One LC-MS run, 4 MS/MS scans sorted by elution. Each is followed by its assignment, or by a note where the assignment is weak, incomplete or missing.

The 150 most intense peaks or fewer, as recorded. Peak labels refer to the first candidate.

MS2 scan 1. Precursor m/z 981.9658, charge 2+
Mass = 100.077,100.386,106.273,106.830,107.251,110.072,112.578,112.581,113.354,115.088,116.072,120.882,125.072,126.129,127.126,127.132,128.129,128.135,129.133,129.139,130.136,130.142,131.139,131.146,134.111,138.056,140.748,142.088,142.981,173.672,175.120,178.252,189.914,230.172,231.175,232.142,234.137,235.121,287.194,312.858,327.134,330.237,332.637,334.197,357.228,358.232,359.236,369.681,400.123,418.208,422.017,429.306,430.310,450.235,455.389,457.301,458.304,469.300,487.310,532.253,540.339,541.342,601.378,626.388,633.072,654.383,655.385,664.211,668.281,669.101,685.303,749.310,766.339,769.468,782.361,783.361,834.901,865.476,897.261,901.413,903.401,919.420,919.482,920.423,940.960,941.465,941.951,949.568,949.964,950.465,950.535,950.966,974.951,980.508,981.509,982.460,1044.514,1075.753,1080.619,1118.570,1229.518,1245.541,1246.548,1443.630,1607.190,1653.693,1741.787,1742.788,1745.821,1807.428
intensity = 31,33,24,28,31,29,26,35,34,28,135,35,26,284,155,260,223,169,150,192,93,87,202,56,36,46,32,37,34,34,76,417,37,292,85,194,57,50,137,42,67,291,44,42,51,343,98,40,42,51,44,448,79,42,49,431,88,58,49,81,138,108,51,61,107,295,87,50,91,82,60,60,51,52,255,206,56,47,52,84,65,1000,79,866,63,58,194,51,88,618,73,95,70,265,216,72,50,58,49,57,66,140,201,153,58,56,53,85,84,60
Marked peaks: 110.07 -> Imm-H; 126.13 -> tag reporter; 127.13 -> tag reporter; 127.13 -> tag reporter; 128.13 -> tag reporter; 128.14 -> tag reporter; 129.13 -> tag reporter; 129.14 -> tag reporter; 130.14 -> tag reporter; 130.14 -> tag reporter; 131.14 -> tag reporter; 131.15 -> tag reporter; 175.12 -> y1; 230.17 -> tag ion; 231.18 -> tag ion M+1; 232.14 -> y2; 235.12 -> internal-HP; 287.19 -> b1; 327.13 -> internal-PND; 330.24 -> a2; 358.23 -> b2; 359.24 -> b2 M+1; 418.21 -> y4; 429.31 -> a3; 430.31 -> a3 M+1; 457.30 -> b3; 458.30 -> b3 M+1; 532.25 -> y6; 540.34 -> b4-64; 654.38 -> b5-64; 655.39 -> b5-64 M+1; 668.28 -> y7-17; 685.30 -> y7; 782.36 -> y8; 783.36 -> y8 M+1; 865.48 -> b7-64; 901.41 -> y9-18; 919.42 -> y9; 920.42 -> y9 M+1; 949.96 -> parent-64^2; 980.51 -> b8-64; 981.51 -> b8-64 M+1; 1044.51 -> b8; 1245.54 -> y12; 1246.55 -> y12 M+1
Assignment: [+229.1629]-GAVM[+15.9949]NPNDHPH[+15.9949]GGGEGR, probability 0.75

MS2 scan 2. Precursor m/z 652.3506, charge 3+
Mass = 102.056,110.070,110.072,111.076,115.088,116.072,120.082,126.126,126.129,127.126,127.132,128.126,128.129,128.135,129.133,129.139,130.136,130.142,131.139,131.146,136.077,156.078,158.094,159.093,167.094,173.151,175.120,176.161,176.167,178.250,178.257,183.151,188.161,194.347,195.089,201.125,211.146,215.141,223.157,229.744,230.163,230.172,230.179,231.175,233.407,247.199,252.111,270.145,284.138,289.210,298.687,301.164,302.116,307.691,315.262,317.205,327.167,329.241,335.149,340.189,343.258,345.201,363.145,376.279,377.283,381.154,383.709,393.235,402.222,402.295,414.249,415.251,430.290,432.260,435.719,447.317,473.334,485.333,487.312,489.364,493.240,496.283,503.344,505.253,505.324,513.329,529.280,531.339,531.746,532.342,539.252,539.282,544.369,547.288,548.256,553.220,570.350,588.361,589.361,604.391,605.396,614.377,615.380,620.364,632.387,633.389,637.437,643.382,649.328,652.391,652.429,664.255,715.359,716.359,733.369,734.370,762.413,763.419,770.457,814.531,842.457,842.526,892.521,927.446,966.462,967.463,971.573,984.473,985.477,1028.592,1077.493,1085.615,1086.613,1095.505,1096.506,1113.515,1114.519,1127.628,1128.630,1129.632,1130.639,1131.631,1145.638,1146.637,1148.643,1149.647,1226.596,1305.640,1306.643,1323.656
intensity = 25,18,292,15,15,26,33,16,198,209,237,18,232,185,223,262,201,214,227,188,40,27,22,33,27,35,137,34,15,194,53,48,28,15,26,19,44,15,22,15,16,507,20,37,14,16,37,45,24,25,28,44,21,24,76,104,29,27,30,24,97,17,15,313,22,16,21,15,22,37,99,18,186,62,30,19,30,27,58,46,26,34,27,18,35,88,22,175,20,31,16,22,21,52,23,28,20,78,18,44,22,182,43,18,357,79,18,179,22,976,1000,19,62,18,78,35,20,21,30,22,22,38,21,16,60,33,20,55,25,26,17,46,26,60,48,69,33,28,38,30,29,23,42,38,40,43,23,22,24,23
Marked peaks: none
Assignment: unidentified

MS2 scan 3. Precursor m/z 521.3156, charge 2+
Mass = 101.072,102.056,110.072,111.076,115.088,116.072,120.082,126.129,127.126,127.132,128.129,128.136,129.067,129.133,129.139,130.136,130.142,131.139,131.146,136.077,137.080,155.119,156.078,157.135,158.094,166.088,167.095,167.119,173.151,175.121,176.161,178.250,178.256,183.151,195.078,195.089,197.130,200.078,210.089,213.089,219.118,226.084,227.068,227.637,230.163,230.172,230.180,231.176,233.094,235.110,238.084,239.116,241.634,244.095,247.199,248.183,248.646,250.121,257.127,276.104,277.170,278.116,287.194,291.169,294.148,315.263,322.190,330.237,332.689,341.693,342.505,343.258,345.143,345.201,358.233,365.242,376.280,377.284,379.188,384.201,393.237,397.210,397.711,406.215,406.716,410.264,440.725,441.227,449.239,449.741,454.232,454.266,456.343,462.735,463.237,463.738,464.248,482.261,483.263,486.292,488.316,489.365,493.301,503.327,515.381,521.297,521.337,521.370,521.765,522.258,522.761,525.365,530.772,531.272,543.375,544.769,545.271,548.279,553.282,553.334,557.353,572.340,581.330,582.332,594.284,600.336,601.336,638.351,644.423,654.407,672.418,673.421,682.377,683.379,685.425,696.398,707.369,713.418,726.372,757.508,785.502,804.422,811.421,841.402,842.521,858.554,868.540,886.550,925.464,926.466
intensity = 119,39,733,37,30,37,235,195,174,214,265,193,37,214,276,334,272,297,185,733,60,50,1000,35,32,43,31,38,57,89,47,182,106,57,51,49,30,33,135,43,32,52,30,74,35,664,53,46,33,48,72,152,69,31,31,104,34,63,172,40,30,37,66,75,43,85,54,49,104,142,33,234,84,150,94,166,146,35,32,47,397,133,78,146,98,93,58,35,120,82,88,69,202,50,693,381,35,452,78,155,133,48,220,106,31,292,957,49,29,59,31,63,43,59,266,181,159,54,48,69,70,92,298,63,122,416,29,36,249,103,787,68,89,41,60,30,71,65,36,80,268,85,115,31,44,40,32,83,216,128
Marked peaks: 102.06 -> Imm-E; 110.07 -> Imm-H; 111.08 -> Imm-H M+1; 126.13 -> tag reporter; 127.13 -> tag reporter; 127.13 -> tag reporter; 128.13 -> tag reporter; 128.14 -> tag reporter; 129.13 -> tag reporter; 129.14 -> tag reporter; 130.14 -> tag reporter; 130.14 -> tag reporter; 131.14 -> tag reporter; 131.15 -> tag reporter; 156.08 -> y1; 230.17 -> tag ion; 231.18 -> tag ion M+1; 239.12 -> y2-18; 257.13 -> y2; 315.26 -> a1; 343.26 -> b1; 456.34 -> b2; 515.38 -> a3; 525.37 -> b3-18; 543.38 -> b3; 644.42 -> a4; 654.41 -> b4-18; 672.42 -> b4; 673.42 -> b4 M+1; 757.51 -> a5; 785.50 -> b5; 858.55 -> a6; 868.54 -> b6-18; 886.55 -> b6
Assignment: [+229.1629]-LLSELTH, probability 0.98

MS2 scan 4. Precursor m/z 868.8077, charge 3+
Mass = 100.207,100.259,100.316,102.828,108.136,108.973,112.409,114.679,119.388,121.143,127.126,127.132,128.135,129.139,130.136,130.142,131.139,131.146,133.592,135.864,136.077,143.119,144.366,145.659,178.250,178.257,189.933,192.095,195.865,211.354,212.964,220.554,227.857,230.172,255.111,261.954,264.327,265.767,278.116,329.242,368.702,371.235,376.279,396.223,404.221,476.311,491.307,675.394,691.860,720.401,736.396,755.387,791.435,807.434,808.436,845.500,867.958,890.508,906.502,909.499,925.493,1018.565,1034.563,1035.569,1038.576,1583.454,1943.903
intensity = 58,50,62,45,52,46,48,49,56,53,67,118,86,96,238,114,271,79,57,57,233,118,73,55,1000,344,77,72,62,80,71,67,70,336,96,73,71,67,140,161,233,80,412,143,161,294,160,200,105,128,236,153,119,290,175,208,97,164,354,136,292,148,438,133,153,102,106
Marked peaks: 127.13 -> tag reporter; 127.13 -> tag reporter; 128.14 -> tag reporter; 129.14 -> tag reporter; 130.14 -> tag reporter; 130.14 -> tag reporter; 131.14 -> tag reporter; 131.15 -> tag reporter; 136.08 -> Imm-Y; 230.17 -> tag ion; 329.24 -> b1; 371.24 -> internal-SLIG; 376.28 -> y1; 476.31 -> b2; 491.31 -> y2; 720.40 -> b4; 755.39 -> y4; 791.44 -> b5; 890.51 -> b6; 925.49 -> y6; 1018.57 -> b7; 1038.58 -> y7
Assignment: [+229.1629]-VFPM[+15.9949]AVQYNASLIGLTM[+31.9898]DK[+229.1629], probability 0.80 or [+229.1629]-VFP[+15.9949]MAVQYNASLIGLTM[+31.9898]DK[+229.1629], probability 0.10
Positional isomers that this scan does not fully resolve.

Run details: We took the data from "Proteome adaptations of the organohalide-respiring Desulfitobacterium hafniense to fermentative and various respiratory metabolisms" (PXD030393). Biological source: Desulfitobacterium hafniense DCB-2. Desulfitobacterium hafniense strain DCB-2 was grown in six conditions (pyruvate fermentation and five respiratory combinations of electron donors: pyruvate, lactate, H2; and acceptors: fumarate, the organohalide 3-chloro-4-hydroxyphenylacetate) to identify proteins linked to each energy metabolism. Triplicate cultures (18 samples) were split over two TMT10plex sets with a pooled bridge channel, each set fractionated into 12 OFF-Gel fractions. Sample details: strain: DCB-2; material: cells; extract: OFF-Gel peptide fraction; fraction: 05. For digestion, trypsin was used. Data were collected with HCD fragmentation on Orbitrap Fusion Lumos.